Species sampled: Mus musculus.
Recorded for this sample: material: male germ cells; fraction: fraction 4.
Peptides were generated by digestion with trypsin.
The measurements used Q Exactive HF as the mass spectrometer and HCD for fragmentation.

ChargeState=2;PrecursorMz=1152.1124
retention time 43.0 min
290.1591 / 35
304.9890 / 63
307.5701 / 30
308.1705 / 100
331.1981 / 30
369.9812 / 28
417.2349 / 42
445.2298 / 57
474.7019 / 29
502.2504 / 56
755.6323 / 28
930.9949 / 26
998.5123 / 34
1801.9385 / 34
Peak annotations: b3-H2O 290.16, b3 308.17, y3 331.20, a4 417.23, b4 445.23, b5 502.25, b10 998.51
Candidate sequences:
- GIHHGPTVAQPIHLDSAQLSPK 0.60